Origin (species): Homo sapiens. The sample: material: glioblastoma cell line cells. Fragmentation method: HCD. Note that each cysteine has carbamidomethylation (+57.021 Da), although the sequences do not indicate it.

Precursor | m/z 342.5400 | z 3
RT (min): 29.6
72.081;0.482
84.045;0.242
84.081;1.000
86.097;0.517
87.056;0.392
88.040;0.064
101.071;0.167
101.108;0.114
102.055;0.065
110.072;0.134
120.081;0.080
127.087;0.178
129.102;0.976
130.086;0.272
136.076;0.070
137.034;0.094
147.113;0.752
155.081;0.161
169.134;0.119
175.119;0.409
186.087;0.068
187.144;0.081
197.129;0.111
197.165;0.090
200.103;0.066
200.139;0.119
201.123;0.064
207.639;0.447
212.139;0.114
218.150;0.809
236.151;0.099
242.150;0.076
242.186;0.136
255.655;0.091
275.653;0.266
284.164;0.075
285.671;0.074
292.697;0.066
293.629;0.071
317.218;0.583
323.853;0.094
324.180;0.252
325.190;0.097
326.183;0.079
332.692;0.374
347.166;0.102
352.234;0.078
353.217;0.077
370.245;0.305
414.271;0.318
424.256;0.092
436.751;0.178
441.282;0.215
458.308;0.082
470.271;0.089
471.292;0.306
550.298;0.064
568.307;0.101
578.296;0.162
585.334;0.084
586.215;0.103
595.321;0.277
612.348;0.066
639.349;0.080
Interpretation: KLQANGPVAK [90%]
Modified residues: none; Elemental formula: C45H80N14O13; Error: -4.6 ppm; Matched intensity: 75%; Protein: Nucleolar and coiled-body phosphoprotein 1 (NOLC1, Q14978); Residues: 67-76; Species: Homo sapiens; Measured neutral mass: 1024.598 Da
Peak labels: 72.081 (Imm-V) | 84.045 (Imm-Q-17) | 84.081 (Imm-K-17) | 86.097 (Imm-L/I) | 87.056 (Imm-N) | 101.071 (Imm-Q) | 101.108 (a1) | 127.087 (int(GP-28)) | 129.102 (y1-18) | 130.086 (y1-17) | 147.113 (y1) | 155.081 (int(GP)) | 169.134 (int(PV-28)) | 186.087 (int(AN)) | 197.129 (int(PV)) | 200.103 (int(QA)) | 200.139 (y2-18) | 201.123 (y2-17) | 207.639 (y4^2+) | 212.139 (b4-18^2+) | 218.150 (y2) | 236.151 (y5^2+) | 242.150 (int(LQ)) | 242.186 (b2) | 317.218 (y3) | 325.190 (int(GPVA)) | 352.234 (b3-18) | 353.217 (b3-17) | 370.245 (b3) | 414.271 (y4) | 424.256 (b4-17) | 441.282 (b4) | 471.292 (y5) | 568.307 (y6-17) | 585.334 (y6) | 595.321 (b6-17) | 612.348 (b6) | 639.349 (y7-17)